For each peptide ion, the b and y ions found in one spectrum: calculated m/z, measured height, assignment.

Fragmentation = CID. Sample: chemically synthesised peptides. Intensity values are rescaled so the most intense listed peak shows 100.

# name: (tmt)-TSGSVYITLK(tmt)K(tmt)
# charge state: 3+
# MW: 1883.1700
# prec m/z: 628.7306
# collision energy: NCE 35
mz 754.958 intens 100.0 b10^2
mz 777.487 intens 98.7 y10^2
mz 474.336 intens 78.2 y4^2
mz 661.372 intens 73.1 b5
mz 733.534 intens 70.5 y2
mz 376.276 intens 60.3 y1
mz 824.435 intens 60.3 b6
mz 612.410 intens 55.1 y6^2
mz 530.878 intens 41.0 y5^2
mz 947.665 intens 41.0 y4
mz 846.618 intens 39.7 y3
mz 423.812 intens 34.6 y3^2
mz 562.303 intens 25.6 b4
mz 937.519 intens 24.4 b7
mz 331.218 intens 20.5 b1
mz 367.270 intens 15.4 y2^2
mz 705.460 intens 14.1 y8^2
mz 418.250 intens 11.5 b2
mz 475.271 intens 11.5 b3
mz 1038.567 intens 11.5 b8
mz 1060.749 intens 10.3 y5
mz 1223.813 intens 7.7 y6
mz 1151.651 intens 5.1 b9
END

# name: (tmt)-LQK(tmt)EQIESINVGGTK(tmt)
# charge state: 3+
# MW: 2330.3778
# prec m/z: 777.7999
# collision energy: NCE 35
mz 821.482 intens 100.0 b10^2
mz 871.017 intens 74.0 b11^2
mz 591.366 intens 64.0 y4
mz 664.403 intens 41.0 b7^2
mz 804.478 intens 35.0 y6
mz 707.919 intens 33.0 b8^2
mz 764.461 intens 30.0 b9^2
mz 690.435 intens 21.0 y5
mz 1004.594 intens 17.0 y8
mz 899.527 intens 16.0 b12^2
mz 543.340 intens 15.0 b5^2
mz 534.345 intens 13.0 y3
mz 599.882 intens 12.0 b6^2
mz 928.038 intens 10.0 b13^2
mz 376.276 intens 9.0 y1
mz 995.073 intens 9.0 y14^2
mz 343.254 intens 7.0 b1
mz 479.310 intens 6.0 b4^2
mz 917.562 intens 6.0 y7
mz 978.562 intens 5.0 b14^2
mz 1133.636 intens 5.0 y9
mz 477.323 intens 4.0 y2
mz 828.571 intens 4.0 b3
mz 459.285 intens 3.0 y7^2
mz 752.414 intens 3.0 y12^2
mz 931.043 intens 3.0 y13^2
mz 1246.720 intens 3.0 y10
mz 1414.831 intens 3.0 b8
mz 471.313 intens 2.0 b2
mz 1527.915 intens 2.0 b9
mz 567.322 intens 1.0 y9^2
mz 1327.799 intens 1.0 b7
mz 1374.779 intens 1.0 y11
END

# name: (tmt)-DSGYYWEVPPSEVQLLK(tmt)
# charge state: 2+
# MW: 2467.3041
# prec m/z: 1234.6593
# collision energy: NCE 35
mz 1130.499 intens 100.0 b7
mz 815.377 intens 20.0 b5
mz 1239.751 intens 17.0 y9
mz 1001.457 intens 16.0 b6
mz 1338.819 intens 15.0 y10
mz 1142.698 intens 12.0 y8
mz 652.314 intens 11.0 b4
mz 489.251 intens 7.0 b3
mz 1045.646 intens 7.0 y7
mz 1467.862 intens 7.0 y11
mz 1653.941 intens 7.0 y12
mz 602.444 intens 6.0 y3
mz 829.571 intens 6.0 y5
mz 376.276 intens 3.0 y1
mz 730.502 intens 3.0 y4
mz 958.613 intens 2.0 y6
mz 1326.620 intens 2.0 b9
mz 1817.005 intens 2.0 y13
mz 734.435 intens 1.0 y11^2
mz 1639.748 intens 1.0 b12
mz 1738.816 intens 1.0 b13
mz 1866.875 intens 1.0 b14
mz 1979.959 intens 1.0 b15
END